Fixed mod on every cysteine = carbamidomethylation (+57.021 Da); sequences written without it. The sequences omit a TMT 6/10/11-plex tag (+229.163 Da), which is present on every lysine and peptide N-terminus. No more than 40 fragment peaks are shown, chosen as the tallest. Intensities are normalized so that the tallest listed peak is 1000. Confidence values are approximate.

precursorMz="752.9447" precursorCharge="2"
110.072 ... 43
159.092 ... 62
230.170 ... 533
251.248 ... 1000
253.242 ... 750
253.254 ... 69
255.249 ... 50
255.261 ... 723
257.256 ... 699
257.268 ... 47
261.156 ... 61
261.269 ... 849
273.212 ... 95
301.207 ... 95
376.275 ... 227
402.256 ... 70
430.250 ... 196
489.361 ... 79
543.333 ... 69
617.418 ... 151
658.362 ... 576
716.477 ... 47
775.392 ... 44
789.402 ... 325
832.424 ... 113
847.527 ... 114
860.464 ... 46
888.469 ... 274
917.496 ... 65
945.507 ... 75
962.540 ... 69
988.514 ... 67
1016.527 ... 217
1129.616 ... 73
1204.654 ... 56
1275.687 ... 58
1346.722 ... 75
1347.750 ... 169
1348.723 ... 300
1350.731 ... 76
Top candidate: AEIDMVQIK - 99%
Mass error: +0.8 ppm; Share of listed intensity explained: 36%; Bonds covered: 8 of 8; Protein: Annexin (MGAL_10B030904, A0A8B6CGX2); Protein positions: 191-199; Taxon: Mytilus galloprovincialis; Neutral mass: 1503.875 Da; Order not fixed by the main ion series: none
Peak assignments:
110.072 ... 43 = none
159.092 ... 62 = none
230.170 ... 533 = whole tag
251.248 ... 1000 = none
253.242 ... 750 = none
253.254 ... 69 = none
255.249 ... 50 = none
255.261 ... 723 = none
257.256 ... 699 = none
257.268 ... 47 = none
261.156 ... 61 = none
261.269 ... 849 = none
273.212 ... 95 = a1
301.207 ... 95 = b1
376.275 ... 227 = y1
402.256 ... 70 = a2
430.250 ... 196 = b2
489.361 ... 79 = y2
543.333 ... 69 = b3
617.418 ... 151 = y3
658.362 ... 576 = b4
716.477 ... 47 = none
775.392 ... 44 = none
789.402 ... 325 = b5
832.424 ... 113 = none
847.527 ... 114 = y5
860.464 ... 46 = none
888.469 ... 274 = b6
917.496 ... 65 = none
945.507 ... 75 = none
962.540 ... 69 = none
988.514 ... 67 = none
1016.527 ... 217 = b7
1129.616 ... 73 = b8
1204.654 ... 56 = none
1275.687 ... 58 = none
1346.722 ... 75 = none
1347.750 ... 169 = none
1348.723 ... 300 = none
1350.731 ... 76 = none

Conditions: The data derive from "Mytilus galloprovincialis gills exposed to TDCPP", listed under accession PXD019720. The sample comes from Mytilus galloprovincialis. The peptides result from digestion with trypsin. Source instrument: LTQ Orbitrap Elite.